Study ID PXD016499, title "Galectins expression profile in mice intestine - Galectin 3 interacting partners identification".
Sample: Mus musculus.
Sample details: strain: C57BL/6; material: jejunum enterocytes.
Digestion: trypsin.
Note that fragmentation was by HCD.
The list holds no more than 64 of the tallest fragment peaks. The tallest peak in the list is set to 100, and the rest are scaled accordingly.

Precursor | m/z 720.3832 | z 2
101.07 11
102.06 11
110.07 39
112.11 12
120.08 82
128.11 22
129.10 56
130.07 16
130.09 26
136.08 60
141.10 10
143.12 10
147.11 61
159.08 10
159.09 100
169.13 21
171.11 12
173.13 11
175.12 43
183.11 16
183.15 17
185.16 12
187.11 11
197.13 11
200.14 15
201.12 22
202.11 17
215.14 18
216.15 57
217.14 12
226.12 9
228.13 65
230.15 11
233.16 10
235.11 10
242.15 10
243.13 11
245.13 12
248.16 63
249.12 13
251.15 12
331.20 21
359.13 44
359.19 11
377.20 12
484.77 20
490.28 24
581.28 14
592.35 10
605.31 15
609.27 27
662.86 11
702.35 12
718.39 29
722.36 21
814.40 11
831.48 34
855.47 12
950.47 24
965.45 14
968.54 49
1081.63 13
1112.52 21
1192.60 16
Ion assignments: 147.11 (y1 +K); 248.16 (y2 +T); 377.20 (y3 +E); 490.28 (y4 +I); 605.31 (y5 +D); 718.39 (y6 +L); 831.48 (y7 +L); 968.54 (y8 +H); 484.77 (y8++); 1081.63 (y9 +L); 662.86 (y11++ +GW); 359.13 (b3 +DGW); 609.27 (b5 +LH); 722.36 (b6 +L); 950.47 (b8 +LD); 1192.60 (b10 +IE); 129.10 (y1-H2O); 130.09 (y1-NH3); 230.15 (y2-H2O); 581.28 (a5); 215.14 (int. IE-CO); 243.13 (int. IE); 251.15 (int. LH); 102.06 (E immonium); 110.07 (H immonium); 159.09 (W immonium)
Top candidate: DGWLHLLDIETK
Estimated confidence: 99%
Other possibilities: none close
Modified residues: none | Error: +4.3 ppm | Bonds covered: 10 of 11 | Protein: Epidermal growth factor receptor kinase substrate 8-like protein 3 (Eps8l3, Q91WL0) | Species: Mus musculus | Neutral mass: 1438.752 Da